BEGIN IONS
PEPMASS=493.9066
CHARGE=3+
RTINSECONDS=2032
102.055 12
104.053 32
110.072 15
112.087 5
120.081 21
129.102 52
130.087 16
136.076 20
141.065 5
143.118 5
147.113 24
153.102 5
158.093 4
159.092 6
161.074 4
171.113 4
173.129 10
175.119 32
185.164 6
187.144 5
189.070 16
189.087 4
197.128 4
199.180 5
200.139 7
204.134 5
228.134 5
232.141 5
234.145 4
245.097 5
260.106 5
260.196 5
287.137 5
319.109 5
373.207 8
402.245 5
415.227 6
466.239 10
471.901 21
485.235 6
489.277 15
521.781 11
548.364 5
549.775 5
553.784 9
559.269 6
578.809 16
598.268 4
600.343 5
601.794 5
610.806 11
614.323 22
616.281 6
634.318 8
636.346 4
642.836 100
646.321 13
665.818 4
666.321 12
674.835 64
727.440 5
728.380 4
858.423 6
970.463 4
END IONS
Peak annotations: y1 +R at 175.119 | y9++ at 553.784 | y10++ +N at 610.806 | y11++ +A at 646.321 | y12++ +G at 674.835 | b2 +MG at 189.070 | b3 +A at 260.106 | y1-NH3 at 158.093 | y2-NH3 at 287.137 | y9-CH4SO++ at 521.781 | y10-CH4SO++ at 578.809 | y10-H2O++ at 601.794 | y11-CH4SO++ at 614.323 | y12-CH4SO++ at 642.836 | y12-NH3++ at 666.321 | a2 at 161.074 | immonium E at 102.055 | immonium M at 104.053 | immonium R-NH3 at 112.087
Peptide: MGANSLERM[Oxidation]GLER (high)
Mods: oxidation on M9
Molecular formula: C58H102N20O21S2
Calculated mass: 1478.6970 Da
Precursor mass error: +0.7 ppm
Intensity explained: 49%
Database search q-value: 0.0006
Neutral mass: 1478.698 Da
Order taken from the database: S5-E12

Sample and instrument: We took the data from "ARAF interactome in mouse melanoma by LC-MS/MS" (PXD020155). Taxon: Mus musculus. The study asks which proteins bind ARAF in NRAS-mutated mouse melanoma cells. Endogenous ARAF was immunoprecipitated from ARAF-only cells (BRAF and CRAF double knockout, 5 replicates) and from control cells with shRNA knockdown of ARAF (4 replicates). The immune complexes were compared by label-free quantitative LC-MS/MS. Sample conditions: strain: NRAS-mutated mouse melanoma cells; material: cultured melanoma cells; medium: HAM F-12 with 10% fetal bovine serum; extract: anti-ARAF immunoprecipitation, on-bead tryptic digest. The proteins had been digested by trypsin. The instrument in this experiment was Q Exactive HF-X; ions were fragmented by HCD.